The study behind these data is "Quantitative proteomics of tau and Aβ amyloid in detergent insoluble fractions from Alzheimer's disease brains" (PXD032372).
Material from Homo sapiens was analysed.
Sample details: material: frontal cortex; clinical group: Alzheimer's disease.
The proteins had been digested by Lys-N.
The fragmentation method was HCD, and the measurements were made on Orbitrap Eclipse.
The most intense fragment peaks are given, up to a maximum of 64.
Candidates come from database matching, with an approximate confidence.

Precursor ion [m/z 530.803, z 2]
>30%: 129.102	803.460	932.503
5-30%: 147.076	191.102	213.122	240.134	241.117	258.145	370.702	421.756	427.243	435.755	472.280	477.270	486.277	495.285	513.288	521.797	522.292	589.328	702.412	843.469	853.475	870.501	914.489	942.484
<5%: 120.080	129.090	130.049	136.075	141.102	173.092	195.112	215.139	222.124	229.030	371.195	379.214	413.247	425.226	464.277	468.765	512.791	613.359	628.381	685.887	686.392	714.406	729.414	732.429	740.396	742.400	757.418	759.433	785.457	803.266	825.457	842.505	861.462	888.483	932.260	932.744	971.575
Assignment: KETIRELTA (confident, 99%)
Modifications: none
Calculated monoisotopic mass: 1059.5924 Da
Matched intensity: 65%
Backbone bonds with an ion: 8 of 8
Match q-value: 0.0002
Protein match: Neuronal pentraxin-1 (NPTX1, Q15818)
Residues: 76-84
Measured neutral mass: 1059.591 Da
Stretches of unproven order: none
Explained peaks: 191.10 = y2, 589.33 = y5, 702.41 = y6, 803.46 = y7, 932.50 = y8, 258.15 = b2, 472.28 = b4, 628.38 = b5, 757.42 = b6, 379.21 = b6++, 870.50 = b7, 435.76 = b7++, 486.28 = b8++, 173.09 = y2-H2O, 785.46 = y7-H2O, 914.49 = y8-H2O, 240.13 = b2-H2O, 241.12 = b2-NH3, 740.40 = b6-NH3, 370.70 = b6-NH3++, 853.48 = b7-NH3, 427.24 = b7-NH3++, 477.27 = b8-H2O++, 842.51 = a7, 521.80 = precursor-H2O++, 522.29 = precursor-NH3++, 215.14 = internal TI